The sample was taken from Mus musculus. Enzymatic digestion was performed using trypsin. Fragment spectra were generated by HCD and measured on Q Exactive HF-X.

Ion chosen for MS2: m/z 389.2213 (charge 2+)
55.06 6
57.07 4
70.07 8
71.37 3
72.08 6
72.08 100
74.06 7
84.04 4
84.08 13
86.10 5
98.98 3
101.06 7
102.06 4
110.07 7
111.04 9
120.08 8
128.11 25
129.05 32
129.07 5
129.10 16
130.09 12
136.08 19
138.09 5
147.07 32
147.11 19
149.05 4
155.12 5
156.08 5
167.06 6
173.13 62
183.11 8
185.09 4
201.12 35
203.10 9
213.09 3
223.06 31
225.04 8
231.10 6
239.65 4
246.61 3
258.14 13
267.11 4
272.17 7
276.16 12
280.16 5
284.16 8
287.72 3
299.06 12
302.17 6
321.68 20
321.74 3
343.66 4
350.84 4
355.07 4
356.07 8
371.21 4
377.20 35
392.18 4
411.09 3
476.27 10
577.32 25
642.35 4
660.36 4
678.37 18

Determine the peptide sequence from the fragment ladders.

Neutral mass 776.428 Da (precursor m/z 389.2213, 2+).

y series from the C-terminal end, starting value H2O + H+ (19.018):
y1 147.11: +128.09 = K
y2 276.16: +129.05 = E
y3 377.20: +101.04 = T
y4 476.27: +99.07 = V
y5 577.32: +101.05 = T
y6 678.37: +101.05 = T
Last y ion to whole peptide (MH+): 99.07 = V

Series: b; read from: N-terminus; start: a proton (1.007):
b2 201.12: +200.11 = maybe L/I + S, or T + V; order not shown
b3 302.17: +101.05 = T

The spectrum matches VTTVTEK, whose calculated mass is 776.428 Da.

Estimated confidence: near certain, 99%
What each peak is:
72.08: imm. V
74.06: imm. T
84.04: imm. E-H2O
84.08: imm. K-NH3
102.06: imm. E
129.10: y1-H2O
130.09: y1-NH3
147.11: y1
173.13: a2
183.11: b2-H2O
185.09: int. TT-H2O
201.12: b2
203.10: int. TT
213.09: int. TE-H2O
231.10: int. TE
258.14: y2-H2O
276.16: y2
280.16: y5-H2O^2
284.16: b3-H2O
302.17: b3
377.20: y3
476.27: y4
577.32: y5
660.36: y6-H2O
678.37: y6